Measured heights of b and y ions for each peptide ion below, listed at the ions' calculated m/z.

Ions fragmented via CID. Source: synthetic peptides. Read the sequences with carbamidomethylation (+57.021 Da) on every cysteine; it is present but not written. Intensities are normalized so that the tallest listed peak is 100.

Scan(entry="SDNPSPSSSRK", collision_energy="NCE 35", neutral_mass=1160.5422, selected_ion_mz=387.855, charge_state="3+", peaks=[(147.113, 0.37, "y1"), (152.111, 0.05, "y2^2"), (203.066, 13.00, "b2"), (239.143, 0.46, "y4^2"), (303.214, 0.58, "y2"), (317.109, 2.12, "b3"), (331.185, 2.67, "y6^2"), (374.701, 3.43, "y7^2"), (414.162, 3.51, "b4"), (423.227, 39.43, "y8^2"), (477.278, 0.85, "y4"), (480.249, 100.00, "y9^2"), (501.194, 0.86, "b5"), (508.226, 1.40, "b10^2"), (537.762, 4.06, "y10^2"), (564.310, 0.25, "y5"), (598.247, 0.10, "b6"), (661.363, 1.96, "y6"), (685.279, 0.02, "b7"), (748.395, 0.09, "y7"), (772.311, 0.01, "b8")])

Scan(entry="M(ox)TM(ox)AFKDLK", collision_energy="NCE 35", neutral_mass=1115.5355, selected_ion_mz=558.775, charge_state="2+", peaks=[(249.090, 3.34, "b2"), (260.197, 61.57, "y2"), (325.697, 0.17, "y5^2"), (361.216, 0.06, "y6^2"), (375.224, 5.31, "y3"), (396.126, 2.28, "b3"), (429.180, 0.46, "b7^2"), (434.733, 2.60, "y7^2"), (467.163, 2.90, "b4"), (485.722, 4.98, "b8^2"), (503.319, 4.61, "y4"), (614.231, 4.22, "b5"), (650.387, 4.07, "y5"), (721.424, 6.02, "y6"), (742.326, 1.82, "b6"), (857.353, 100.00, "b7"), (868.460, 5.47, "y7"), (969.507, 2.36, "y8"), (970.437, 14.01, "b8")])

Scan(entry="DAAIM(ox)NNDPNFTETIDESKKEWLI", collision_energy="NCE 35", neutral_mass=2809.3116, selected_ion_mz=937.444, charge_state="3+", peaks=[(371.193, 3.52, "b4"), (431.265, 0.54, "y3"), (452.269, 0.27, "y7^2"), (516.790, 0.45, "y8^2"), (518.228, 3.27, "b5"), (560.308, 0.83, "y4"), (574.303, 1.31, "y9^2"), (630.845, 0.66, "y10^2"), (632.271, 1.37, "b6"), (681.369, 2.71, "y11^2"), (688.403, 0.91, "y5"), (746.314, 3.92, "b7"), (796.414, 3.49, "y13^2"), (816.498, 1.79, "y6"), (861.341, 6.36, "b8"), (869.949, 10.77, "y14^2"), (903.530, 3.60, "y7"), (926.970, 1.11, "y15^2"), (958.393, 0.39, "b9"), (975.496, 66.41, "y16^2"), (1033.010, 33.91, "y17^2"), (1061.965, 0.31, "b19^2"), (1072.436, 1.08, "b10"), (1090.031, 22.74, "y18^2"), (1126.013, 0.43, "b20^2"), (1147.053, 60.60, "y19^2"), (1147.599, 60.60, "y9"), (1190.534, 1.91, "b21^2"), (1220.570, 100.00, "y20^2"), (1260.683, 0.65, "y10"), (1277.113, 8.34, "y21^2"), (1283.574, 1.84, "b22^2"), (1312.631, 0.98, "y22^2"), (1320.552, 0.33, "b12"), (1340.116, 0.64, "b23^2"), (1361.731, 0.48, "y11"), (1449.595, 0.39, "b13"), (1490.774, 0.16, "y12"), (1550.643, 0.06, "b14"), (1591.821, 0.16, "y13"), (1663.727, 0.09, "b15"), (1738.890, 0.08, "y14"), (1778.754, 0.19, "b16"), (1907.796, 0.01, "b17"), (1949.985, 1.36, "y16")])

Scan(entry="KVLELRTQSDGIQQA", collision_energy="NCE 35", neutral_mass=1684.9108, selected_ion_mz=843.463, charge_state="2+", peaks=[(341.255, 1.31, "b3"), (346.172, 5.08, "y3"), (420.769, 0.30, "b7^2"), (459.256, 0.79, "y4"), (470.297, 2.80, "b4"), (484.798, 1.01, "b8^2"), (516.278, 5.30, "y5"), (528.314, 1.07, "b9^2"), (552.276, 0.36, "y10^2"), (583.381, 3.62, "b5"), (585.828, 2.19, "b10^2"), (614.338, 2.72, "b11^2"), (631.305, 2.04, "y6"), (670.880, 10.36, "b12^2"), (673.339, 0.43, "y12^2"), (718.337, 7.50, "y7"), (729.881, 2.46, "y13^2"), (734.910, 56.35, "b13^2"), (739.482, 9.59, "b6"), (779.415, 1.54, "y14^2"), (798.939, 100.00, "b14^2"), (846.395, 0.08, "y8"), (947.443, 4.23, "y9"), (968.589, 15.55, "b8"), (1055.621, 6.82, "b9"), (1103.544, 8.41, "y10"), (1170.648, 38.89, "b10"), (1216.628, 11.35, "y11"), (1227.669, 2.71, "b11"), (1340.753, 23.50, "b12"), (1345.671, 4.79, "y12"), (1458.755, 5.66, "y13"), (1468.812, 8.75, "b13"), (1557.823, 4.62, "y14")])

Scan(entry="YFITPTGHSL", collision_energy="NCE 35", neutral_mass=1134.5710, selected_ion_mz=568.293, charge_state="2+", peaks=[(219.134, 0.88, "y2"), (257.635, 0.05, "y5^2"), (306.161, 2.92, "y6^2"), (311.139, 77.88, "b2"), (356.193, 1.37, "y3"), (413.214, 5.15, "y4"), (413.227, 5.15, "y8^2"), (424.223, 27.81, "b3"), (459.229, 0.56, "b8^2"), (486.761, 2.06, "y9^2"), (502.745, 8.49, "b9^2"), (514.262, 2.12, "y5"), (525.271, 41.99, "b4"), (611.315, 89.79, "y6"), (622.324, 0.63, "b5"), (712.362, 86.87, "y7"), (723.371, 1.60, "b6"), (780.393, 0.28, "b7"), (825.446, 100.00, "y8"), (917.452, 1.86, "b8"), (972.515, 3.25, "y9"), (1004.484, 0.50, "b9")])

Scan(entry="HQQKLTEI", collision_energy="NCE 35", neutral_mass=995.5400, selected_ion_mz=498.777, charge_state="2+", peaks=[(261.145, 21.03, "y2"), (266.125, 96.88, "b2"), (302.189, 0.64, "y5^2"), (318.185, 21.84, "b5^2"), (362.192, 37.40, "y3"), (366.219, 4.34, "y6^2"), (368.709, 63.13, "b6^2"), (394.183, 37.92, "b3"), (430.248, 26.20, "y7^2"), (475.276, 70.46, "y4"), (522.278, 35.47, "b4"), (603.371, 33.62, "y5"), (635.362, 47.24, "b5"), (731.430, 100.00, "y6"), (736.410, 71.09, "b6"), (859.488, 79.10, "y7"), (865.453, 8.79, "b7")])

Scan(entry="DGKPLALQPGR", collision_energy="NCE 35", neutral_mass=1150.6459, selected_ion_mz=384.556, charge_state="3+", peaks=[(165.100, 8.53, "y3^2"), (173.056, 0.58, "b2"), (175.119, 6.99, "y1"), (229.130, 4.49, "y4^2"), (232.140, 2.34, "y2"), (256.147, 0.53, "b5^2"), (285.672, 8.56, "y5^2"), (291.666, 1.37, "b6^2"), (301.151, 2.33, "b3"), (321.190, 0.82, "y6^2"), (329.193, 77.20, "y3"), (348.208, 35.33, "b7^2"), (377.732, 0.95, "y7^2"), (398.203, 2.94, "b4"), (412.237, 100.00, "b8^2"), (426.259, 2.05, "y8^2"), (457.252, 19.65, "y4"), (460.764, 1.06, "b9^2"), (489.274, 0.56, "b10^2"), (490.306, 1.40, "y9^2"), (511.287, 2.56, "b5"), (518.817, 0.58, "y10^2"), (570.336, 1.18, "y5"), (582.325, 28.76, "b6"), (641.373, 0.15, "y6"), (695.409, 7.66, "b7"), (754.457, 0.14, "y7"), (823.467, 3.84, "b8")])

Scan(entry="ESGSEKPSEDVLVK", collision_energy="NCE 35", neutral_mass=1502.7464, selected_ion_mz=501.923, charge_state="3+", peaks=[(147.113, 0.49, "y1"), (217.082, 0.44, "b2"), (229.670, 0.24, "y4^2"), (246.181, 1.79, "y2"), (274.103, 0.30, "b3"), (287.184, 0.68, "y5^2"), (309.640, 0.01, "b6^2"), (351.705, 1.10, "y6^2"), (358.167, 0.16, "b7^2"), (359.265, 4.70, "y3"), (361.135, 0.15, "b4"), (395.221, 0.04, "y7^2"), (401.682, 0.03, "b8^2"), (443.748, 9.45, "y8^2"), (458.334, 2.55, "y4"), (466.204, 0.08, "b9^2"), (490.178, 100.00, "b5"), (507.795, 11.76, "y9^2"), (523.717, 0.05, "b10^2"), (572.316, 14.10, "y10^2"), (573.251, 8.70, "b11^2"), (573.361, 8.70, "y5"), (615.832, 4.55, "y11^2"), (618.273, 0.13, "b6"), (629.794, 0.08, "b12^2"), (644.343, 12.34, "y12^2"), (679.328, 0.13, "b13^2"), (687.859, 0.58, "y13^2"), (702.403, 2.83, "y6"), (715.326, 0.06, "b7"), (789.435, 2.27, "y7"), (802.358, 0.03, "b8"), (886.488, 1.68, "y8"), (931.400, 0.01, "b9")])

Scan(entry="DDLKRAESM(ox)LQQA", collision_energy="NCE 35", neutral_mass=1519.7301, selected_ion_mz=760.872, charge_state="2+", peaks=[(218.114, 1.73, "y2"), (231.061, 0.65, "b2"), (344.145, 1.63, "b3"), (346.172, 7.97, "y3"), (350.193, 0.16, "b6^2"), (458.230, 1.42, "b8^2"), (459.256, 7.21, "y4"), (472.240, 2.61, "b4"), (525.256, 2.29, "y9^2"), (531.748, 1.92, "b9^2"), (588.290, 4.22, "b10^2"), (589.303, 6.85, "y10^2"), (606.292, 7.76, "y5"), (628.341, 12.99, "b5"), (645.845, 100.00, "y11^2"), (652.319, 45.17, "b11^2"), (693.324, 18.96, "y6"), (699.378, 13.73, "b6"), (703.359, 34.86, "y12^2"), (716.348, 91.65, "b12^2"), (822.366, 1.46, "y7"), (828.421, 40.14, "b7"), (893.403, 3.73, "y8"), (915.453, 5.10, "b8"), (1049.504, 12.35, "y9"), (1062.488, 17.70, "b9"), (1175.573, 24.65, "b10"), (1177.599, 2.16, "y10"), (1290.683, 0.12, "y11"), (1303.631, 31.10, "b11")])

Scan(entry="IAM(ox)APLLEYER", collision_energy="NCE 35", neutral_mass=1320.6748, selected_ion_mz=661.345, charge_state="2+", peaks=[(185.128, 0.03, "b2"), (304.162, 1.89, "y2"), (332.164, 12.34, "b3"), (355.179, 0.01, "y5^2"), (403.201, 16.70, "b4"), (411.721, 0.01, "y6^2"), (460.248, 6.67, "y7^2"), (467.225, 10.17, "y3"), (495.766, 1.11, "y8^2"), (500.254, 1.46, "b5"), (569.284, 48.51, "y9^2"), (596.267, 13.64, "y4"), (604.803, 17.44, "y10^2"), (613.338, 4.50, "b6"), (709.352, 8.12, "y5"), (726.422, 7.36, "b7"), (822.436, 3.17, "y6"), (855.464, 5.57, "b8"), (919.488, 100.00, "y7"), (990.525, 34.13, "y8"), (1018.528, 1.40, "b9"), (1137.561, 7.24, "y9"), (1147.570, 1.77, "b10"), (1208.598, 1.42, "y10")])

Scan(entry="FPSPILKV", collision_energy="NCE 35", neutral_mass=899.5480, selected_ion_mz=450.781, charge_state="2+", peaks=[(236.678, 0.29, "y4^2"), (245.128, 35.86, "b2"), (246.181, 15.82, "y2"), (285.205, 9.77, "y5^2"), (328.721, 20.20, "y6^2"), (332.160, 14.72, "b3"), (359.265, 8.71, "y3"), (377.247, 100.00, "y7^2"), (392.242, 5.97, "b7^2"), (429.213, 0.59, "b4"), (472.349, 6.04, "y4"), (542.297, 6.04, "b5"), (569.402, 36.60, "y5"), (655.381, 27.12, "b6"), (656.434, 66.36, "y6"), (753.487, 16.92, "y7"), (783.476, 11.44, "b7")])